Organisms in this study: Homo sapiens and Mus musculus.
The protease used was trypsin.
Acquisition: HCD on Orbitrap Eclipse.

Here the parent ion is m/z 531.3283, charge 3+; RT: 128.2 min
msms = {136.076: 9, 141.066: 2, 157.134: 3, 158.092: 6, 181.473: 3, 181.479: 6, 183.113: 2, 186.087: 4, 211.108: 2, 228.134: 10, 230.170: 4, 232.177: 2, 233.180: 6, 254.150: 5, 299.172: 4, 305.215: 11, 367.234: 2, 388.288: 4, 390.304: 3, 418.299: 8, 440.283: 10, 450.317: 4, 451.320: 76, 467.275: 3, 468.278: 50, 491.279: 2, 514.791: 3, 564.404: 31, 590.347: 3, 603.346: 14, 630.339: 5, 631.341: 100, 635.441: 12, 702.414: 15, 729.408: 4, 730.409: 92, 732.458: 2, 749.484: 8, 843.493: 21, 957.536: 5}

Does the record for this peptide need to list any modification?
Yes. To report: a TMTpro tag on the N-terminus and a TMTpro tag on K8.

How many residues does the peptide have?
8 residues in total.

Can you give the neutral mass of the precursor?
A neutral mass of 1590.963 Da follows from (m/z − 1.00728) × 3.

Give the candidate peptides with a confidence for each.
(+304.21)-YYVLNALK(+304.21), probability 0.99

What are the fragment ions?
- 136.076: imm(Y)
- 158.092: internal NA-28
- 186.087: internal NA
- 228.134: internal LN
- 299.172: internal LNA
- 305.215: intact tag
- 440.283: a1
- 451.320: y1
- 468.278: b1
- 564.404: y2
- 603.346: a2
- 631.341: b2
- 635.441: y3
- 702.414: a3
- 730.409: b3
- 732.458: y4-17
- 749.484: y4
- 843.493: b4
- 957.536: b5

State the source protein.
Pre-mRNA-processing-splicing factor 8 (PRPF8, Q6P2Q9, Homo sapiens), residues 453 to 460; the same sequence is also encoded elsewhere (other genes: 1).

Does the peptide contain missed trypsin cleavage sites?
None were missed.

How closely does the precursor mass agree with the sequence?
That is an error of 0.0 ppm, since the calculated m/z is 531.3283.

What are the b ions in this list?
b1, b2, b3, b4 and b5.